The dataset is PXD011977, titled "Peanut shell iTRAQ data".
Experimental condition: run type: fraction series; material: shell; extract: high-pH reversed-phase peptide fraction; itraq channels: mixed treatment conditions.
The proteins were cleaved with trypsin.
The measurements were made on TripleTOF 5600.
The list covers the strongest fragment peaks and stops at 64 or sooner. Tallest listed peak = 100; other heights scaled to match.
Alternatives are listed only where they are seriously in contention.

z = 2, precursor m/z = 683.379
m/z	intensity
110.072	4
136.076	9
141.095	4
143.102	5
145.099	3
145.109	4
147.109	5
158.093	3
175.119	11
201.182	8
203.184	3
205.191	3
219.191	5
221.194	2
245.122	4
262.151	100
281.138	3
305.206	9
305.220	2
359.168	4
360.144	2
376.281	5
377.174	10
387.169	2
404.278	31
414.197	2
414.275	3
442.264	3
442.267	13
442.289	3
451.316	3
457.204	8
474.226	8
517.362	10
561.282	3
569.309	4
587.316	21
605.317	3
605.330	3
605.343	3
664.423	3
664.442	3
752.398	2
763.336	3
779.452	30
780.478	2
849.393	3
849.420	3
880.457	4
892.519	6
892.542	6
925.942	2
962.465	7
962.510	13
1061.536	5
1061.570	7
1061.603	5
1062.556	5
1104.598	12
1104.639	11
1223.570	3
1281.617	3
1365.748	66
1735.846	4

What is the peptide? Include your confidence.
  [+304.2054]-VLFDIPN[+0.9840]SR (99%)

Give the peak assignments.
262.151,y2
404.278,b1
779.452,b4
587.316,y5
962.510,y8
175.119,y1
1104.639,b7
377.174,y3
517.362,b2
457.204,y4-NH3
474.226,y4
892.542,b5
376.281,a1
569.309,y5-H2O
359.168,y3-H2O
245.122,y2-NH3
664.442,b3
158.093,y1-NH3
849.420,y7

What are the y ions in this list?
y1, y2, y3, y4, y5, y7 and y8.

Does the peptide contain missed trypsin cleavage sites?
No, none.

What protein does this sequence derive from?
Peptidase A1 domain-containing protein (Ahy_B10g106266, A0A444XAD6), residues 391 to 399 (other genes whose proteins hold it: 1).

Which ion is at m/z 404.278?
m/z 404.278 = b1; the first residue (V), charge 1+.